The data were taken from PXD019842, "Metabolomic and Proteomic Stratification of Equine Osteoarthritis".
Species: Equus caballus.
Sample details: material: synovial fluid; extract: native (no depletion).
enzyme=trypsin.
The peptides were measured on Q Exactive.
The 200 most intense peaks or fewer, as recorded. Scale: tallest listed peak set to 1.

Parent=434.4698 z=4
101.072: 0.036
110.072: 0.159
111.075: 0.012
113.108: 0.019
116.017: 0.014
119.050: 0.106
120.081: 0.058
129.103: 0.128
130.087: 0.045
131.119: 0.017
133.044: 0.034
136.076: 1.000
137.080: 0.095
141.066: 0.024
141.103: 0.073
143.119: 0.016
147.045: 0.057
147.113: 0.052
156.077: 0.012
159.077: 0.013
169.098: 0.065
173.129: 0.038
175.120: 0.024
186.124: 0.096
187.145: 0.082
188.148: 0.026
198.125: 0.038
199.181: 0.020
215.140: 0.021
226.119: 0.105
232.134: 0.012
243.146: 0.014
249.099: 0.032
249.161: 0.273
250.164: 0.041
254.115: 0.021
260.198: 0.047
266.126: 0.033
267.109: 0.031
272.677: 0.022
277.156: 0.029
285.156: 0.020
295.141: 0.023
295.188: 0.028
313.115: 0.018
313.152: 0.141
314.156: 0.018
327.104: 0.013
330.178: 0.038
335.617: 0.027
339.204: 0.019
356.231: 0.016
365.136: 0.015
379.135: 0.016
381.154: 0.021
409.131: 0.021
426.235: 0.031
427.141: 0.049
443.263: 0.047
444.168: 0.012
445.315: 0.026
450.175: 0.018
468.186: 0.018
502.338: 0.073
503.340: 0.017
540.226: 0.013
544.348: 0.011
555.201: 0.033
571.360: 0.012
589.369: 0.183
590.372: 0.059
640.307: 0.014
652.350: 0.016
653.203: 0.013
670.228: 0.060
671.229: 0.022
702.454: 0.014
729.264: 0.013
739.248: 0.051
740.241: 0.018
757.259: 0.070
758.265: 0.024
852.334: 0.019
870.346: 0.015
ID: YIC(+57.02)EHQDSISGK(+57.02)LK
Assignment confidence: fairly high, 90%
Calculated mass: 1733.8407 Da | Error: +5.4 ppm | Share of listed intensity explained: 62% | Backbone bonds with an ion: 7 of 13 | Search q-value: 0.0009 | From protein: Albumin (ALB, P35747) | Protein positions: 286-299 | Species: Equus caballus
Fragment matches: 101.072 = imm Q, 110.072 = imm H, 111.075 = imm H isotope, 129.103 = y1-H2O, 130.087 = y1-NH3, 133.044 = imm C(cam), 136.076 = imm Y, 137.080 = imm Y isotope, 147.113 = y1, 243.146 = int GK(+57.02), 249.099 = int EH-H2O, 249.161 = a2, 250.164 = a2 isotope, 260.198 = y2, 266.126 = int HQ, 267.109 = int EH, 277.156 = b2, 295.188 = y5++, 330.178 = int SGK(+57.02), 356.231 = int GK(+57.02)L, 381.154 = int HQD, 409.131 = int C(+57.02)EH-H2O, 427.141 = int C(+57.02)EH, 443.263 = int ISGK(+57.02), 445.315 = y3, 468.186 = int HQDS, 502.338 = y4, 503.340 = y4 isotope, 540.226 = int IC(+57.02)EH, 555.201 = int C(+57.02)EHQ, 571.360 = y5-H2O, 589.369 = y5, 590.372 = y5 isotope, 702.454 = y6